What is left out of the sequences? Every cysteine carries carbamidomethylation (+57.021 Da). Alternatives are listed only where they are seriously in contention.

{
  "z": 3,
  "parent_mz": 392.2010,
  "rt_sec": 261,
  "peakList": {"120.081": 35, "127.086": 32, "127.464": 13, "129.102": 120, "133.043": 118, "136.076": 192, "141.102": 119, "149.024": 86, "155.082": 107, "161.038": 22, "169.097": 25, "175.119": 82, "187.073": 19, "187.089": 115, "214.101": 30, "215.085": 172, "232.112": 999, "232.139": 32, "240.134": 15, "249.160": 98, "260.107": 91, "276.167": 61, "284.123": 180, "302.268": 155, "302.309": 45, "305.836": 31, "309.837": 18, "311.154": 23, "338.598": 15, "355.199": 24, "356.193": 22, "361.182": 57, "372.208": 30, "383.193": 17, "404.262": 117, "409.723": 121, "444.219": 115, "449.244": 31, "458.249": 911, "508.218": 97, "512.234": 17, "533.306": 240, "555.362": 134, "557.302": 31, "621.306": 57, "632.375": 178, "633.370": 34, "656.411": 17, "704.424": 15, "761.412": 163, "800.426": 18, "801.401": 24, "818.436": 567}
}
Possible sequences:
#1 CVPGEVEKTR 99%
Elemental formula: C48H83N15O17S; Theoretical neutral mass: 1173.5812 Da; Mass error: -0.0 ppm; Intensity explained: 68%; Bond coverage: 8 of 9; Protein match: Nidogen-1 (NID1, P14543)
Peaks accounted for:
175.12 → y1
276.17 → y2
404.26 → y3
533.31 → y4
632.38 → y5
761.41 → y6
818.44 → y7
409.72 → y7++
458.25 → y8++
305.84 → y8+++
260.11 → b2
372.21 → y6-H2O++
800.43 → y7-H2O
449.24 → y8-H2O++
133.04 → a1
232.11 → a2
127.09 → internal-PG-CO
155.08 → internal-PG
187.07 → internal-GE
284.12 → internal-PGE
383.19 → internal-VPGE
512.23 → internal-PGEVE

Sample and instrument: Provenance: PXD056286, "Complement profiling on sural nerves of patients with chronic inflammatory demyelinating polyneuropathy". Sample species: Homo sapiens. Experimental condition: material: sural nerve. Proteolytic enzyme: trypsin. How were the spectra acquired? On Q Exactive HF, using HCD.